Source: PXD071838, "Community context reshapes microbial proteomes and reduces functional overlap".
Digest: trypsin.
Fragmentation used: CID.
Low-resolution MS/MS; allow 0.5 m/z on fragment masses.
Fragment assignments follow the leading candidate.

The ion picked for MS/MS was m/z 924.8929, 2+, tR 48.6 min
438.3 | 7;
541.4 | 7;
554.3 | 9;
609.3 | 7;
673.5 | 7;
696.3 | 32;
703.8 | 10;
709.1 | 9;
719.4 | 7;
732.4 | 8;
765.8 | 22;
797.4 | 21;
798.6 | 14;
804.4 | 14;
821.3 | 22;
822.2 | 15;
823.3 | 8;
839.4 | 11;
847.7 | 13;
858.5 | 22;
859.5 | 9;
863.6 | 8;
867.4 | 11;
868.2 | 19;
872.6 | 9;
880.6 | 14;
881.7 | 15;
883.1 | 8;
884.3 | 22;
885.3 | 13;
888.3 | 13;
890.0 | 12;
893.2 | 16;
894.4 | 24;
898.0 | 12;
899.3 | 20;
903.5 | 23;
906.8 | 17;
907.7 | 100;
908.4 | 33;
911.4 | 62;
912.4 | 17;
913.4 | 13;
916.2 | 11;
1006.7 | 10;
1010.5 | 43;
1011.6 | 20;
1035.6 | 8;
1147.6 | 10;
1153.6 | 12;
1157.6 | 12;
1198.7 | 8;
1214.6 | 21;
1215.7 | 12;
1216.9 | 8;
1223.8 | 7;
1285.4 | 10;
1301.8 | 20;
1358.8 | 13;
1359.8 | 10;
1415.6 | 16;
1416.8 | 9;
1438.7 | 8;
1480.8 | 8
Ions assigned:
609.3  y5
696.3  y6
797.4  y7
911.4  y8
1010.5  y9
1157.6  y10
1214.6  y11
1415.6  y14
867.4  y17++
839.4  b9
1153.6  b12
894.4  y8-NH3
821.3  b9-H2O
1035.6  b11-NH3
916.2  p-H2O++
798.6  y7 iso1
822.2  b9-H2O iso1
912.4  y8 iso1
1011.6  y9 iso1
1215.7  y11 iso1
1416.8  y14 iso1
Candidate peptides:
1. N(+0.98)GFNGGSGFVNTSTM(+15.99)DAR | 0.55
2. NGFN(+0.98)GGSGFVNTSTM(+15.99)DAR | 0.40
Same sequence; the site is what is uncertain.
Observed mass: 1847.771 Da